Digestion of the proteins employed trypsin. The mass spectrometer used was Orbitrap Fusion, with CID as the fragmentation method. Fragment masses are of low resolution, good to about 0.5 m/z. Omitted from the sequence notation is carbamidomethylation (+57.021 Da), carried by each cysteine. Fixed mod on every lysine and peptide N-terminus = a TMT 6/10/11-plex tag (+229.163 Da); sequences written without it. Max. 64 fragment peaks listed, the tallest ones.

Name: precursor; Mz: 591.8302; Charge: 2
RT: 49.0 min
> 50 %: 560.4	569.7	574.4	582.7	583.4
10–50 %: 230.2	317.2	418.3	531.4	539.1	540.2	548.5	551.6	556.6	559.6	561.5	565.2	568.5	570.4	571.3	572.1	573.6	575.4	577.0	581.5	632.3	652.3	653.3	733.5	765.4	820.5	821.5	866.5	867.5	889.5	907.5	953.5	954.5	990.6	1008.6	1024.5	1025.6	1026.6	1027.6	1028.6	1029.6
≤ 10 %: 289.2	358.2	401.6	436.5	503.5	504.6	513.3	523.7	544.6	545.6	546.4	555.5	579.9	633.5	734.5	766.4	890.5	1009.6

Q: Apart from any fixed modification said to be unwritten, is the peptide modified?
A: None.

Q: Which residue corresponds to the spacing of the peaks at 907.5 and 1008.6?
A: The gap is 101.1, which matches threonine (T), residue mass 101.0.

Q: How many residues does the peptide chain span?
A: It has 9 residues.

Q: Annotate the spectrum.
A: a1 at 289.2 | b1 at 317.2 | b2 at 418.3 | b3-H2O at 513.3 | b3 at 531.4 | parent-H2O²⁺ at 582.7 | b4 at 632.3 | b4 13C at 633.5 | y6 at 652.3 | b5 at 733.5 | y7 at 765.4 | y7 13C at 766.4 | b6 at 820.5 | b6 13C at 821.5 | y8 at 866.5 | b7-H2O at 889.5 | b7-H2O 13C at 890.5 | b7 at 907.5 | b8-H2O at 990.6 | b8 at 1008.6 | b8 13C at 1009.6

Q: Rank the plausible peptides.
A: STITTSSTR
How sure: 0.99
Other candidates: -

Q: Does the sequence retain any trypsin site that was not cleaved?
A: Zero missed sites.

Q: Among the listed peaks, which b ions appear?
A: b1, b2, b3, b4, b5, b6, b7 and b8.

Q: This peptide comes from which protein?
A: Desmoglein-2 (DSG2, Q14126), residues 1098 to 1106.